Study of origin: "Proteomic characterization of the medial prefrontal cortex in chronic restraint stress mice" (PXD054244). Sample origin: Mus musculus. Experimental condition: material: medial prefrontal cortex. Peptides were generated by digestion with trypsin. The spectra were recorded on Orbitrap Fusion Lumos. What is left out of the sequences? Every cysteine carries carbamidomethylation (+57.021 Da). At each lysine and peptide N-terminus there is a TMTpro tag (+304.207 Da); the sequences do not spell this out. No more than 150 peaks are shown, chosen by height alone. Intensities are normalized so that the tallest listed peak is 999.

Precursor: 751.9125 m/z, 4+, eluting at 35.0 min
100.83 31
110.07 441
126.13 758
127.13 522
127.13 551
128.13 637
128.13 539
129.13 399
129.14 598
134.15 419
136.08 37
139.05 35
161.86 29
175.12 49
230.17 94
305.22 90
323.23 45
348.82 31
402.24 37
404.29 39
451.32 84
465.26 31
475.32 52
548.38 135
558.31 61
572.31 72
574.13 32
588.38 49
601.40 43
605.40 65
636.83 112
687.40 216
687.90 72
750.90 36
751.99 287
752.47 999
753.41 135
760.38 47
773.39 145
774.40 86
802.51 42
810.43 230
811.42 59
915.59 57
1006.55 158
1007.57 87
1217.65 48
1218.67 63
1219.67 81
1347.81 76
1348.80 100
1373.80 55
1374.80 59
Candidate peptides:
1) GLYDGPVHEVM[Oxidation]LPAKPGSGTQAR, probability 90%
PTMs: oxidation on M11
Chemical formula: C120[13C]14H216N32[15N]4O39S
Theoretical neutral mass: 3003.6097 Da
Matched intensity: 69%
Cleavages seen: 8 of 22
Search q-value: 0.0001
From protein: Dihydropyrimidinase-related protein 4 (Dpysl4, O35098)
Location: 497-519
Taxon: Mus musculus
Measured neutral mass: 3003.621 Da
What each peak is:
* 110.07 = immonium H
* 126.13 = reporter
* 127.13 = reporter
* 127.13 = reporter
* 128.13 = reporter
* 128.13 = reporter
* 129.13 = reporter
* 129.14 = reporter
* 134.15 = reporter
* 136.08 = immonium Y
* 175.12 = y1
* 305.22 = whole tag
* 475.32 = b2
* 572.31 = b8++
* 601.40 = int PAK
* 636.83 = b9++
* 687.40 = y11++
* 687.90 = y11++ M+1
* 773.39 = y8
* 774.40 = y8 M+1
* 810.43 = b5
* 1006.55 = b7
* 1007.57 = b7 M+1
* 1373.80 = y11
* 1374.80 = y11 M+1